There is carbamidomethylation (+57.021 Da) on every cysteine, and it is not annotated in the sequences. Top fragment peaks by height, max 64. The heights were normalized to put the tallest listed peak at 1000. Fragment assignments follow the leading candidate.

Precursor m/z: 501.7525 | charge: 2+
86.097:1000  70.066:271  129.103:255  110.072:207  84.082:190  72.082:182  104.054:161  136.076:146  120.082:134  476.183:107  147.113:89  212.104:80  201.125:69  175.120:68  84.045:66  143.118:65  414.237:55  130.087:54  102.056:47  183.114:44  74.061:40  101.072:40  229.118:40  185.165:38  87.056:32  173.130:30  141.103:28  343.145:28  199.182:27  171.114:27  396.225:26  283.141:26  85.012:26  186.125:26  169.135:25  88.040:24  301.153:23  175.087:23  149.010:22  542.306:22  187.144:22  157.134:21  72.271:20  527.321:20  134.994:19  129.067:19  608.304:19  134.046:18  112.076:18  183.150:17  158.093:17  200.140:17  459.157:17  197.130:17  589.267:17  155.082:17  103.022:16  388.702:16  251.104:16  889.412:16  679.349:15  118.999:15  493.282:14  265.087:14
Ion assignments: 70.07 (imm(P)), 84.08 (imm(K-NH3)), 86.10 (imm(L/I)), 87.06 (imm(N)), 88.04 (imm(D)), 104.05 (imm(M)), 134.05 (y1), 186.13 (int GK), 201.13 (a2), 212.10 (int PN), 229.12 (b2), 265.09 (y2), 301.15 (int DGK), 343.15 (int PNM), 396.23 (b4-H2O), 414.24 (b4), 459.16 (y4-NH3), 476.18 (y4), 527.32 (b5), 589.27 (y5), 889.41 (y8)
Peptide candidates:
1) IDGKLPNMD (medium, 75%)

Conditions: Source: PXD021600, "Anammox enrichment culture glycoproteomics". The study covers Candidatus Kuenenia stuttgartensis and Candidatus Brocadia sapporoensis. Sample details: material: enrichment culture biomass. Protein digestion was performed with trypsin. Note that the data were acquired on Q Exactive with HCD fragmentation.